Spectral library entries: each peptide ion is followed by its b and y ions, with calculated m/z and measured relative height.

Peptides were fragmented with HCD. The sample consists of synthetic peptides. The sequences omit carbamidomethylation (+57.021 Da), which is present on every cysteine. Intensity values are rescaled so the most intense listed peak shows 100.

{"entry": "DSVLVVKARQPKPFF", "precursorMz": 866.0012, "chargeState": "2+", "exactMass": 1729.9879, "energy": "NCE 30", "ms2": [[302.135,87,"b3"],[410.207,93,"y3"],[415.219,93,"b4"],[514.287,60,"b5"],[609.361,33,"y10²⁺"],[635.355,27,"y5"],[661.401,87,"b12²⁺"],[715.438,40,"y12²⁺"],[783.462,60,"b14²⁺"],[808.488,60,"y14²⁺"],[919.515,40,"y7"],[990.552,60,"y8"],[1118.647,73,"y9"],[1217.715,80,"y10"],[1321.795,100,"b12"]]}

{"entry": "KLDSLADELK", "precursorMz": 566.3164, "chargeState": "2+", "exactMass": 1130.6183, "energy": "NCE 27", "ms2": [[147.113,38,"y1"],[242.186,23,"b2"],[260.197,56,"y2"],[357.213,23,"b3"],[389.239,25,"y3"],[436.722,3,"b8²⁺"],[444.245,3,"b4"],[504.266,9,"y4"],[575.304,21,"y5"],[628.366,8,"b6"],[688.388,9,"y6"],[743.393,28,"b7"],[775.420,33,"y7"],[872.436,45,"b8"],[890.447,100,"y8"],[985.520,25,"b9"],[1003.531,80,"y9"]]}

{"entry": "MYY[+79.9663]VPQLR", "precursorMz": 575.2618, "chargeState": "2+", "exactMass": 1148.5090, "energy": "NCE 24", "ms2": [[175.119,3,"y1"],[288.203,3,"y2"],[295.111,29,"b2"],[416.262,2,"y3"],[509.742,50,"y7²⁺"],[513.314,74,"y4"],[538.141,46,"b3"],[612.383,27,"y5"],[637.209,25,"b4"],[855.412,100,"y6"],[975.405,1,"b7"],[1018.476,34,"y7"]]}

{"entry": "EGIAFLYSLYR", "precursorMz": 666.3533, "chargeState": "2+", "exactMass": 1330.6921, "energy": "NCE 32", "ms2": [[175.119,12,"y1"],[187.071,37,"b2"],[300.155,33,"b3"],[338.182,11,"y2"],[371.193,10,"b4"],[451.266,8,"y3"],[518.261,5,"b5"],[538.298,40,"y4"],[631.345,1,"b6"],[701.362,100,"y5"],[814.446,94,"y6"],[961.514,92,"y7"],[1032.551,95,"y8"],[1145.635,4,"y9"],[1202.657,2,"y10"]]}

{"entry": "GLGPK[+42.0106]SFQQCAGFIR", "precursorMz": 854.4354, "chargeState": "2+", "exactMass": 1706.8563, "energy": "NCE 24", "ms2": [[175.119,15,"y1"],[228.134,1,"b3"],[288.203,7,"y2"],[325.187,11,"b4"],[435.271,2,"y3"],[490.243,5,"y8²⁺"],[492.293,10,"y4"],[495.293,14,"b5"],[563.330,6,"y5"],[582.325,5,"b6"],[723.361,12,"y6"],[729.393,2,"b7"],[740.872,69,"y12²⁺"],[769.383,100,"y13²⁺"],[825.925,2,"y14²⁺"],[851.419,16,"y7"],[857.452,4,"b8"],[979.478,17,"y8"],[985.510,2,"b9"],[1126.546,17,"y9"],[1213.578,35,"y10"],[1383.684,2,"y11"],[1533.752,5,"b14"],[1537.758,2,"y13"]]}

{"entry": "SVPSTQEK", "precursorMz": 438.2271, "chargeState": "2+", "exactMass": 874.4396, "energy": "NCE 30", "ms2": [[147.113,7,"y1"],[187.108,14,"b2"],[276.155,2,"y2"],[345.177,100,"y6²⁺"],[404.214,2,"y3"],[505.262,13,"y4"],[592.294,33,"y5"],[689.346,61,"y6"]]}

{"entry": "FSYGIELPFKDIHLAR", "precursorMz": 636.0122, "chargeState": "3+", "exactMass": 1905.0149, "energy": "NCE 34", "ms2": [[175.119,18,"y1"],[235.108,21,"b2"],[246.156,4,"y2"],[248.653,3,"y4²⁺"],[305.195,3,"y5²⁺"],[359.240,7,"y3"],[426.756,6,"y7²⁺"],[455.193,3,"b4"],[496.299,13,"y4"],[500.290,8,"y8²⁺"],[548.817,73,"y9²⁺"],[605.359,30,"y10²⁺"],[609.383,24,"y5"],[669.880,11,"y11²⁺"],[724.410,22,"y6"],[726.422,11,"y12²⁺"],[754.933,43,"y13²⁺"],[836.464,35,"y14²⁺"],[852.505,17,"y7"],[879.981,26,"y15²⁺"],[999.573,13,"y8"],[1096.626,100,"y9"],[1209.710,9,"y10"],[1338.753,7,"y11"],[1508.858,1,"y13"]]}

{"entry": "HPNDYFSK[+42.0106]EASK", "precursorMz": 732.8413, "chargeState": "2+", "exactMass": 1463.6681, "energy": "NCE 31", "ms2": [[147.113,22,"y1"],[235.119,100,"b2"],[305.182,30,"y3"],[349.162,4,"b3"],[434.225,17,"y4"],[464.189,3,"b4"],[580.754,3,"b9²⁺"],[604.330,12,"y5"],[627.252,4,"b5"],[664.312,60,"y11²⁺"],[691.362,33,"y6"],[774.321,14,"b6"],[838.430,28,"y7"],[1001.494,28,"y8"],[1031.458,10,"b8"],[1116.521,37,"y9"],[1160.501,8,"b9"],[1230.564,58,"y10"],[1231.538,18,"b10"],[1318.570,9,"b11"],[1327.616,47,"y11"]]}

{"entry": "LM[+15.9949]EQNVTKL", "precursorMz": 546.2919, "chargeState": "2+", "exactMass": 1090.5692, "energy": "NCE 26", "ms2": [[132.102,5,"y1"],[260.197,31,"y2"],[261.127,26,"b2"],[361.245,26,"y3"],[390.169,8,"b3"],[460.313,7,"y4"],[480.745,11,"b8²⁺"],[489.750,30,"y8²⁺"],[574.356,9,"y5"],[632.271,8,"b5"],[702.414,14,"y6"],[731.339,22,"b6"],[831.457,100,"y7"],[978.492,25,"y8"]]}

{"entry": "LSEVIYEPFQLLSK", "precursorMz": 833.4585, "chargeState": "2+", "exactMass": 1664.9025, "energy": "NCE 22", "ms2": [[147.113,3,"y1"],[201.123,9,"b2"],[234.145,14,"y2"],[330.166,32,"b3"],[347.229,8,"y3"],[429.234,89,"b4"],[460.313,6,"y4"],[542.318,52,"b5"],[562.803,2,"y9²⁺"],[588.372,2,"y5"],[619.345,3,"y10²⁺"],[668.879,3,"y11²⁺"],[705.382,17,"b6"],[733.401,5,"y12²⁺"],[776.917,1,"y13²⁺"],[832.493,67,"y7"],[834.424,18,"b7"],[961.535,43,"y8"],[1124.599,100,"y9"],[1206.604,2,"b10"],[1237.683,47,"y10"],[1319.688,3,"b11"],[1336.751,10,"y11"],[1432.772,3,"b12"],[1465.794,2,"y12"]]}

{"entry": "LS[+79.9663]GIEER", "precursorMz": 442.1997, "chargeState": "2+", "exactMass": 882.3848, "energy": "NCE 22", "ms2": [[273.648,4,"y4²⁺"],[281.090,39,"b2"],[304.162,41,"y2"],[338.111,4,"b3"],[385.658,2,"y6²⁺"],[433.204,84,"y3"],[451.195,7,"b4"],[546.288,18,"y4"],[580.238,3,"b5"],[603.310,100,"y5"],[770.308,74,"y6"]]}